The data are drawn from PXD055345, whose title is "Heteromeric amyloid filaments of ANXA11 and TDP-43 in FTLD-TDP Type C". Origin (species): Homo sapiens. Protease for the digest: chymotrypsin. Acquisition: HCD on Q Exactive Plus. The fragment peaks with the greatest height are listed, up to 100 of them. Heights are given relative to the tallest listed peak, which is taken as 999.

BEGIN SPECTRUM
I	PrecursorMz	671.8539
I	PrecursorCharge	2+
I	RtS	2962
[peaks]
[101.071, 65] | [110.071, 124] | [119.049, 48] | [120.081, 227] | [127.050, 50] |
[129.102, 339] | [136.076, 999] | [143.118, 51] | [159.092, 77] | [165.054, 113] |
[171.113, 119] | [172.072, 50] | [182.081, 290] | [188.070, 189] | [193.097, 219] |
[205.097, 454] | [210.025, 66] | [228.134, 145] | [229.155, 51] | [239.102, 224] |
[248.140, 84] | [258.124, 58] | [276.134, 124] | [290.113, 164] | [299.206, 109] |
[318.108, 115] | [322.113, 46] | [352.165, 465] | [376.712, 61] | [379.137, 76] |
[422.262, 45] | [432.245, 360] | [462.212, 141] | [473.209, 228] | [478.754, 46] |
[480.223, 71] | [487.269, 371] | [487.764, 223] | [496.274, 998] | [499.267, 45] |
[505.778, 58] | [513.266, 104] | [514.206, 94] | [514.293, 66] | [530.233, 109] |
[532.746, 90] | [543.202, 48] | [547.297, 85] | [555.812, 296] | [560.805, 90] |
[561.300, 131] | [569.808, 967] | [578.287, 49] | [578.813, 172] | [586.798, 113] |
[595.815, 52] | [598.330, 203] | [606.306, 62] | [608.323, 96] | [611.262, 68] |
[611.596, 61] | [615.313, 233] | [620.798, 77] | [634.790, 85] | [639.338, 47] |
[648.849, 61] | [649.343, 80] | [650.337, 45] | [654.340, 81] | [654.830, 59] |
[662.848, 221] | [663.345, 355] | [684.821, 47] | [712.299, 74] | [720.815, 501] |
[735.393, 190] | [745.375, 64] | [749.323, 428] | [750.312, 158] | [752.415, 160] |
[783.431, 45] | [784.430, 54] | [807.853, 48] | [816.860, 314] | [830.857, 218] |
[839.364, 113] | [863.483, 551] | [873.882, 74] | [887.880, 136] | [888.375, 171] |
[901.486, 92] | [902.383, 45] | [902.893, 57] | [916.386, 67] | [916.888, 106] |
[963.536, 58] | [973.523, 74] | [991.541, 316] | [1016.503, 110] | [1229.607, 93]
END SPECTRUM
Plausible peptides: {"LGGVDRHKQFW": "confident"}
Modified residues: none | Chemical formula: C62H91N19O15 | Calculated monoisotopic mass: 1341.6942 Da | Mass error: -0.7 ppm | Bonds covered: 9 of 10
Explained peaks: 101.071 imm(Q) | 110.071 imm(H) | 120.081 imm(F) | 143.118 a2 | 159.092 imm(W) | 171.113 b2 | 205.097 y1 | 228.134 b3 | 248.140 int(QF-CO) | 276.134 int(QF) | 352.165 y2 | 422.262 int(RHK) | 432.245 b8²⁺ | 462.212 y3-H2O | 480.223 y3 | 487.269 b9-H2O²⁺ | 487.764 b9-NH3²⁺ | 496.274 b9²⁺ | 560.805 b10-H2O²⁺ | 561.300 b10-NH3²⁺ | 569.808 b10²⁺ | 578.287 y9-NH3²⁺ | 586.798 y9²⁺ | 598.330 b6 | 606.306 y10-H2O²⁺ | 608.323 y4 | 615.313 y10²⁺ | 662.848 precursor-H2O²⁺ | 663.345 precursor-NH3²⁺ | 735.393 b7 | 745.375 y5 | 863.483 b8 | 973.523 b9-H2O | 991.541 b9 | 1016.503 y7 | 1229.607 y10